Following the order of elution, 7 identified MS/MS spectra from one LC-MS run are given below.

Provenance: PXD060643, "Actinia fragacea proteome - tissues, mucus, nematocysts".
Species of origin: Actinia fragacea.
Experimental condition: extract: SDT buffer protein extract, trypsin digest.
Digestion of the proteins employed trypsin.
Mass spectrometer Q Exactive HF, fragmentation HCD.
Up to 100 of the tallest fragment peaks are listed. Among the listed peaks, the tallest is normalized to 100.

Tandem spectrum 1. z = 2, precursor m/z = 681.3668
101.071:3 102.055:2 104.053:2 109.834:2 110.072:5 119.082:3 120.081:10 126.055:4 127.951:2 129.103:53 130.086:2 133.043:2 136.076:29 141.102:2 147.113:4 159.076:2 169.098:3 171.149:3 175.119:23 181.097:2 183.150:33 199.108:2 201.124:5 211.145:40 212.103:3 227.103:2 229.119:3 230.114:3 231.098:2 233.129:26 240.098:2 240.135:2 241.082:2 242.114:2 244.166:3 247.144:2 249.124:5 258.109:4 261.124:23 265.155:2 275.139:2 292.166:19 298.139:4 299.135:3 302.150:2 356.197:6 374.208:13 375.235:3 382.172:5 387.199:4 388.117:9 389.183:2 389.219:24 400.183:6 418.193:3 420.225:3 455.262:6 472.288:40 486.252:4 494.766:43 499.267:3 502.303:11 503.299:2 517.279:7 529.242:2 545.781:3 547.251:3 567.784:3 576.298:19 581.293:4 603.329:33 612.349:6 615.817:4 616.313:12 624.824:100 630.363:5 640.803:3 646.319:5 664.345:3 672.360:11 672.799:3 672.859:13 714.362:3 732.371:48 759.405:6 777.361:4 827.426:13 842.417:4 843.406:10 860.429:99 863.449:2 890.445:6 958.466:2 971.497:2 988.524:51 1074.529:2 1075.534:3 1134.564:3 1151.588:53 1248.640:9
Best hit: LPYKQEMPSIR [almost certain, 99%]
Bonds covered: 10 of 10
Source protein: Mucin-5AC-like (LOC116293413, A0A6P8HLS4)
Protein positions: 630-640
Residues the ladder does not order: none
Interpreted peaks:
- y10++, 624.82
- y7, 860.43
- y9, 1151.59
- y8, 988.52
- y6, 732.37
- y8++, 494.77
- y4, 472.29
- b2, 211.15
- a2, 183.15
- y5, 603.33
- Imm-Y, 136.08
- internal PY-CO, 233.13
- internal PYK, 389.22
- internal PY, 261.12
- y1, 175.12
- y9++, 576.30
- internal YK, 292.17
- b3, 374.21
- p-NH3++, 672.86
- y10-NH3++, 616.31
- b4, 502.30
- p-H2O++, 672.36
- y7-NH3, 843.41
- y10, 1248.64
- internal PYKQ, 517.28
- y4-NH3, 455.26
- b3-H2O, 356.20
- b6, 759.41
- b5-H2O, 612.35
- b7, 890.45
- internal PYKQE, 646.32
- b5, 630.36
- internal SI, 201.12
- internal PYKQEM, 777.36
- y7-H2O, 842.42
- internal QE, 258.11
- y8-NH3++, 486.25
- y10-H2O++, 615.82
- y9-NH3++, 567.78
- internal QE-CO, 230.11
- y3, 375.24
- Imm-Q, 101.07
- b9 isotope, 1075.53
- y9-NH3, 1134.56
- y6-H2O, 714.36
- internal YKQ, 420.23
- b9, 1074.53
- y8-NH3, 971.50
- internal QE-H2O, 240.10
- Imm-M, 104.05
- Imm-E, 102.06

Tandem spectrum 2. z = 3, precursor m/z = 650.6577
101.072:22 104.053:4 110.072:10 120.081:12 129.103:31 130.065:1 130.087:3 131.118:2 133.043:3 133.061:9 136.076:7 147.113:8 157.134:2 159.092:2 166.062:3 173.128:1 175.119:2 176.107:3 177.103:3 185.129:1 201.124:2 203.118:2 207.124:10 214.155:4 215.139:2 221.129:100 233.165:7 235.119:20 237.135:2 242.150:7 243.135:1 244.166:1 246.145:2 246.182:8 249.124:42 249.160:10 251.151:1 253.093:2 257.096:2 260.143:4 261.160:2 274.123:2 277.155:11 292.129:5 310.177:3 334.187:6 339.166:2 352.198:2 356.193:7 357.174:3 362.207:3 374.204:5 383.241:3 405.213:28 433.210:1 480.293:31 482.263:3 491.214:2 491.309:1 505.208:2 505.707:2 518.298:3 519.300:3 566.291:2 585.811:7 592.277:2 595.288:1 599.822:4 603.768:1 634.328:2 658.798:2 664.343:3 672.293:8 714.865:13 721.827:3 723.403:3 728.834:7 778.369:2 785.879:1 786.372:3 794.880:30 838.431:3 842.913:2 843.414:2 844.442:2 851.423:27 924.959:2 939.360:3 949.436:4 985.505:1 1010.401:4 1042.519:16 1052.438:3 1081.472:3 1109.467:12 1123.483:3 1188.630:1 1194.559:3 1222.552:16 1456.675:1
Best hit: TFIC[Carbamidomethyl]TENRYDAVPHVK [almost certain, 99%]
Bonds covered: 10 of 15
Source protein: phosphoenolpyruvate carboxykinase (GTP) (LOC116303070, A0A6P8IMW7)
Protein positions: 113-128
Residues the ladder does not order: N7-V12
Interpreted peaks:
- a2, 221.13
- b2, 249.12
- y1-H2O, 129.10
- y4, 480.29
- y13++, 794.88
- y14++, 851.42
- internal PH, 235.12
- y12++, 714.87
- Imm-F, 120.08
- Imm-H, 110.07
- internal PH-CO, 207.12
- y2, 246.18
- y1, 147.11
- Imm-Y, 136.08
- internal FI-CO, 233.17
- internal VPH, 334.19
- y10++, 599.82
- y13-NH3++, 786.37
- y3, 383.24
- y11++, 664.34
- y1-NH3, 130.09
- b3, 362.21
- Imm-C(cam), 133.04
- internal IC[Carbamidomethyl], 274.12
- internal FI, 261.16
- y15++, 924.96
- y14-NH3++ isotope, 843.41
- y14-NH3++, 842.91
- internal HV, 237.14
- y13-H2O++, 785.88

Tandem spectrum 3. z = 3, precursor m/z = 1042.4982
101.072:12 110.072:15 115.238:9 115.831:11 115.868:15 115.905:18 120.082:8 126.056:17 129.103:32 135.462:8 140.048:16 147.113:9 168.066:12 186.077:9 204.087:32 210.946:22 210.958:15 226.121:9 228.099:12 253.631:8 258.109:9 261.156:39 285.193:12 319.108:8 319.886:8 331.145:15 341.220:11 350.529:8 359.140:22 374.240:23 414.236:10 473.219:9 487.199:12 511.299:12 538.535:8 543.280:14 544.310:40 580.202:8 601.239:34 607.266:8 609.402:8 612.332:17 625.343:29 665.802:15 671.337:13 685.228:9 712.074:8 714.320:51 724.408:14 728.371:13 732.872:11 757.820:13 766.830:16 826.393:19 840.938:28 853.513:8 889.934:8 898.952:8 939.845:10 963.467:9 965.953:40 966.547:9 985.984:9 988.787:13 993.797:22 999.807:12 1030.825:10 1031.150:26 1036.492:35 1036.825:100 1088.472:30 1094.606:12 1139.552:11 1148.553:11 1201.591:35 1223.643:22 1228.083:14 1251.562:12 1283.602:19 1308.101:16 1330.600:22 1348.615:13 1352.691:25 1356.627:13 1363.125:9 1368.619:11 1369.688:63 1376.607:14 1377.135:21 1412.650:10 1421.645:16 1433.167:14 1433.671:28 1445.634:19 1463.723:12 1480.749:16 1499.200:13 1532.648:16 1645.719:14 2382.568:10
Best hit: KGVEEQC[Carbamidomethyl]QELEDSLQEEQNKVNHLNK [almost certain, 99%]
Bonds covered: 20 of 25
Source protein: Myosin heavy chain, striated muscle-like isoform X1 (LOC116299520, A0A6P8IE54)
Protein positions: 987-1012
Residues the ladder does not order: G2-V3, C7-E9, L10-E11, N19-K20
Interpreted peaks:
- p-NH3+++, 1036.83
- y2, 261.16
- p-H2O+++, 1036.49
- y1-H2O, 129.10
- b9, 1088.47
- y5, 625.34
- b24++ isotope, 1433.67
- y14++, 840.94
- y11, 1352.69
- y3, 374.24
- y10, 1223.64
- b11, 1330.60
- b12, 1445.63
- y21-NH3++, 1283.60
- y10++, 612.33
- y12, 1480.75
- b13, 1532.65
- b22++, 1308.10
- b13++, 766.83
- Imm-H, 110.07
- b11++, 665.80
- b24++, 1433.17
- b5, 543.28
- y6, 724.41
- b14, 1645.72
- y20++, 1228.08
- b6, 671.34
- b13-H2O++, 757.82
- y22++, 1356.63
- y25++, 1499.20
- y12-NH3, 1463.72
- b3, 285.19
- y9, 1094.61
- y4, 511.30
- y25+++, 999.81
- Imm-Q, 101.07
- y19-NH3++, 1139.55
- y23-NH3++, 1412.65
- b4, 414.24
- y8, 966.55
- y1, 147.11
- internal EQ, 258.11
- y15-NH3++, 889.93

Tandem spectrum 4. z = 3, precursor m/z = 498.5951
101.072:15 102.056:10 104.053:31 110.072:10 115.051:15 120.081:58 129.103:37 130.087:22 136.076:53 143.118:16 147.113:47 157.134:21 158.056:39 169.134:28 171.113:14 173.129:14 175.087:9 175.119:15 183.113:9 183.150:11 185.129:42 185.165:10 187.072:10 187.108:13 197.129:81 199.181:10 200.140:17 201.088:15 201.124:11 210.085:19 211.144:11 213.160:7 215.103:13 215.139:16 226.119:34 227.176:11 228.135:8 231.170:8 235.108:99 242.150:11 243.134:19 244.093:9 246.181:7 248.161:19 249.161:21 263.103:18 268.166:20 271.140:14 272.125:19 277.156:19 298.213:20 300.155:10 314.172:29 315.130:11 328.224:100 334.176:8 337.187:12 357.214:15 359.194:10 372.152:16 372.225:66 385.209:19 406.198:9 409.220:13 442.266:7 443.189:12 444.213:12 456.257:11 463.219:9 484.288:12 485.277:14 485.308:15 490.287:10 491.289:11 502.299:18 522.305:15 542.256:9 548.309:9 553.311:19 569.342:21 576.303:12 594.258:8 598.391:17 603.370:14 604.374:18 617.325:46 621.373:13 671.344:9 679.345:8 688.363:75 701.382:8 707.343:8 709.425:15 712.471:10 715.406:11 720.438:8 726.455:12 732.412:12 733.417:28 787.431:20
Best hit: YLELGMVADQQVK [almost certain, 99%]
Bonds covered: 9 of 12
Source protein: A disintegrin and metalloproteinase with thrombospondin motifs 18-like (LOC116295494, A0A6P8HS17)
Protein positions: 242-254
Residues the ladder does not order: Y1-L2, L4-G5
Interpreted peaks:
- y6, 688.36
- Imm-Y, 136.08
- y1, 147.11
- y5, 617.33
- y1-H2O, 129.10
- Imm-M, 104.05
- y1-NH3, 130.09
- a2, 249.16
- y7, 787.43
- b2, 277.16
- y4, 502.30
- internal DQQ, 372.15
- Imm-Q, 101.07
- y3-NH3, 357.21
- y4-NH3, 485.28
- b5, 576.30
- internal ADQQ, 443.19
- y4-H2O, 484.29
- internal ADQ, 315.13
- internal ELG, 300.16
- Imm-E, 102.06
- b3, 406.20
- a5, 548.31
- b6, 707.34
- a6, 679.35
- y2, 246.18

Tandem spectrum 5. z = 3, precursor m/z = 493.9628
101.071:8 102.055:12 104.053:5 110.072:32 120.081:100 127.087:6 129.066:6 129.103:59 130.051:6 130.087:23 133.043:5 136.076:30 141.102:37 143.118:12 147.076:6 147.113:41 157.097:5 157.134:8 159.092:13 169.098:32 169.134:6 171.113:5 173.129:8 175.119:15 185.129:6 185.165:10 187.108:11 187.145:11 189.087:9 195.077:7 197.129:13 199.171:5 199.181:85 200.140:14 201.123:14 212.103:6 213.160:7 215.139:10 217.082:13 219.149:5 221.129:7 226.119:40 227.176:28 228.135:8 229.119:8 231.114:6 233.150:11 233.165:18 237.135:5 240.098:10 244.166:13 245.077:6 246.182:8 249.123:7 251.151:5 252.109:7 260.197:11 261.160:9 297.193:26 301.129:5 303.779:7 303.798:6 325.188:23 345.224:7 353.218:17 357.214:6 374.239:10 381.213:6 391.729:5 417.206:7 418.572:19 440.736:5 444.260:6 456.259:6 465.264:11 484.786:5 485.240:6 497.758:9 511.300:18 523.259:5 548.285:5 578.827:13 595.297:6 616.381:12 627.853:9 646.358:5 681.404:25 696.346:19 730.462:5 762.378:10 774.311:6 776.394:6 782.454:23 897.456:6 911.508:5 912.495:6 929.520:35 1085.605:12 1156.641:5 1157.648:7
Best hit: LLPAGVFTGLHNLK [almost certain, 99%]
Bonds covered: 10 of 13
Source protein: Leucine-rich repeat-containing protein 57-like (LOC116286551, A0A6P8H953)
Protein positions: 97-110
Residues the ladder does not order: G5-V6, G9-L10
Interpreted peaks:
- Imm-F, 120.08
- a2, 199.18
- y1-H2O, 129.10
- y1, 147.11
- internal PAG, 226.12
- y8, 929.52
- Imm-H, 110.07
- b2, 227.18
- y6, 681.40
- y7, 782.45
- y1-NH3, 130.09
- internal PAGV, 325.19
- y12+++, 418.57
- y4, 511.30
- y11++, 578.83
- y10, 1085.61
- y2, 260.20
- y8++, 465.26
- y3, 374.24
- internal AGV, 228.14
- y11 isotope, 1157.65
- y8-H2O++, 456.26
- y3-NH3, 357.21
- y8-NH3, 912.50
- y8-H2O, 911.51
- y7++, 391.73
- y11, 1156.64

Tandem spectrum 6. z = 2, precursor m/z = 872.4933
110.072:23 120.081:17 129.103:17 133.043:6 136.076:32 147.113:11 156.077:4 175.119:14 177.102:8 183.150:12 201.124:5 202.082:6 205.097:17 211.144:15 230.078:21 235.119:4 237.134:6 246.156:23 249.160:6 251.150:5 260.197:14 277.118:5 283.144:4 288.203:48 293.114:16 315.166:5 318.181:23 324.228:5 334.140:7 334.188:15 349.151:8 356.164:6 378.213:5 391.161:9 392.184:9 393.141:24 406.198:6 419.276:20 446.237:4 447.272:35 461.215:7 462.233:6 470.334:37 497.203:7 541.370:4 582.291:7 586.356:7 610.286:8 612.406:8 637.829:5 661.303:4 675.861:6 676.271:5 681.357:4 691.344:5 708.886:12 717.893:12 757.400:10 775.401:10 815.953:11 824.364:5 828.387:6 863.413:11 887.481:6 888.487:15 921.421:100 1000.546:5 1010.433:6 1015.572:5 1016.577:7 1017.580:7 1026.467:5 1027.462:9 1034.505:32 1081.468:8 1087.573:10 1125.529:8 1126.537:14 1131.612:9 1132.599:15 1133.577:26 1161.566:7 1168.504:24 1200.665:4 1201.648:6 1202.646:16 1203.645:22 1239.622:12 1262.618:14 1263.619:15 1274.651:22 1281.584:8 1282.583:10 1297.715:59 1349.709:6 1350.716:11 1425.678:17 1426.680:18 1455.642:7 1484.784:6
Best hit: IPVHPISWSDAAPLLK [almost certain, 99%]
Bonds covered: 12 of 15
Source protein: Glutamate carboxypeptidase 2-like (LOC116309041, A0A6P8J6K6)
Protein positions: 157-172
Residues the ladder does not order: W8-D10, P13-L14
Interpreted peaks:
- y12, 1297.72
- y4, 470.33
- b4, 447.27
- Imm-H, 110.07
- b12, 1274.65
- a4, 419.28
- y1-H2O, 129.10
- internal PVH, 334.19
- b2, 211.14
- y2, 260.20
- y13-H2O++, 708.89
- y13++, 717.89
- a2, 183.15
- y15++, 815.95
- y1, 147.11
- y10, 1087.57
- y6, 612.41
- b14, 1484.78
- b12++, 637.83
- internal PLL, 324.23
- y9, 1000.55
- y11, 1200.67
- y5, 541.37

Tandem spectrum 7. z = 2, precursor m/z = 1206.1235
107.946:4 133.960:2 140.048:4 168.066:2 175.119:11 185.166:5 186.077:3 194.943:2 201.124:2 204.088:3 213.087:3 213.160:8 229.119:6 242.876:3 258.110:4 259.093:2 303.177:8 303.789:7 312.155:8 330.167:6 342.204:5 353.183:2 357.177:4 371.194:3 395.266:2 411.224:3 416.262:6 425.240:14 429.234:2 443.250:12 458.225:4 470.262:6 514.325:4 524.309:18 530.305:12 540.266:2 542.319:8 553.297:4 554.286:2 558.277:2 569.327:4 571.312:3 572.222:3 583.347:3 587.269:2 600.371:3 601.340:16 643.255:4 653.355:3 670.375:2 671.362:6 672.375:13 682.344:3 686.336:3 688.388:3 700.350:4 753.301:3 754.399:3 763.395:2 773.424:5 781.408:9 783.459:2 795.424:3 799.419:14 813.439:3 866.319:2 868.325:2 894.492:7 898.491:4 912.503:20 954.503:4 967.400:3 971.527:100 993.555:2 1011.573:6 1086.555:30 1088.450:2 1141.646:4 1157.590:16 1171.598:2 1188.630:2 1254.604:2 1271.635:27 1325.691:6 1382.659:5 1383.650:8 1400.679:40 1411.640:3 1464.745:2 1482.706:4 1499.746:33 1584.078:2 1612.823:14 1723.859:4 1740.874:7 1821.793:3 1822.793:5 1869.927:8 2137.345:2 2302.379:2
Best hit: IVETVEQLVENADPTTAANLQR [almost certain, 99%]
Bonds covered: 19 of 21
Source protein: Nesprin-1-like (LOC116308019, A0A6P8J3K3)
Protein positions: 12016-12037
Residues the ladder does not order: I1-V2, P14-T15
Interpreted peaks:
- y9, 971.53
- y13, 1400.68
- y14, 1499.75
- y10, 1086.56
- y12, 1271.64
- b8, 912.50
- b5-H2O, 524.31
- y5, 601.34
- y11, 1157.59
- b7, 799.42
- y15, 1612.82
- b4-H2O, 425.24
- y6, 672.38
- y4, 530.31
- b4, 443.25
- y1, 175.12
- b7-H2O, 781.41
- y2, 303.18
- internal VET-H2O, 312.16
- y13-NH3, 1383.65
- b5, 542.32
- y17, 1869.93
- b2, 213.16
- y16, 1740.87
- b8-H2O, 894.49
- b6, 671.36
- internal VEQL, 470.26
- b9, 1011.57
- y3, 416.26
- internal VE, 229.12
- b12, 1325.69
- internal VET, 330.17
- y7, 773.42
- y13-H2O, 1382.66
- b3, 342.20
- a2, 185.17
- y9-NH3, 954.50
- internal VEQ, 357.18
- a5, 514.33
- internal EQ, 258.11
- y16-NH3, 1723.86
- internal TVEQ, 458.23
- internal DP, 213.09
- internal EQL, 371.19
- b6-H2O, 653.36
- b9-H2O, 993.56
- internal TV, 201.12
- internal VETV, 429.23
- internal EQL-H2O, 353.18
- y12-NH3, 1254.60